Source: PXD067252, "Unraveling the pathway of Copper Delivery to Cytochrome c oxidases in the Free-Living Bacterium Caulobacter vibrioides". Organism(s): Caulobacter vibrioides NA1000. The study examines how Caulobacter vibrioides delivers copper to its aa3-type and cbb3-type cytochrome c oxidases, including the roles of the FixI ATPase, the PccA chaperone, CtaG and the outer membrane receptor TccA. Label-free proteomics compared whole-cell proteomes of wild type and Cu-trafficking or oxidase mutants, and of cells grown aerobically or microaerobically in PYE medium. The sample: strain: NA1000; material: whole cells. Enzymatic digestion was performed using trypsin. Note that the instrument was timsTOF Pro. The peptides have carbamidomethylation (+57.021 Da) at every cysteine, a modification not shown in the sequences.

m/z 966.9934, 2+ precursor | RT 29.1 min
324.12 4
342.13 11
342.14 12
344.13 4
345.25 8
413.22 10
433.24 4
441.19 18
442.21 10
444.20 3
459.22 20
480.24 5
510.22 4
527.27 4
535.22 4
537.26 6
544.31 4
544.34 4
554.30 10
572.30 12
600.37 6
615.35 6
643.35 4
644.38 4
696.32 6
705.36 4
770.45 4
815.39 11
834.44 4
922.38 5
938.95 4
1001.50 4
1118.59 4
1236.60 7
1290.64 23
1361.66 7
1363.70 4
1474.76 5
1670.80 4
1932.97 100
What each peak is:
345.25,y3 +VVK
600.37,y6 +GPT
834.44,y8 +SM(ox)
1118.59,y11 +GQV
1290.64,y13 +GD
1361.66,y14 +A
1474.76,y15 +I
459.22,b5
572.30,b6 +I
643.35,b7 +A
815.39,b9 +GD
770.45,y8-CH4SO
342.14,b4-H2O
554.30,b6-H2O
1670.80,b18-NH3
544.31,a6
1932.97,precursor
Match: NGSTVIAGDGQVSM(ox)GPTVVK - 90%
Bond coverage: 7 of 19; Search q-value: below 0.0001; Protein: ATP-dependent protease subunit HslV (hslV, Q9A239); Protein's organism: Caulobacter vibrioides; Precursor neutral mass: 1931.972 Da; Stretches of unproven order: N1-V5, G8-D9, G10-V12, S13-M14, G15-T17, V18-K20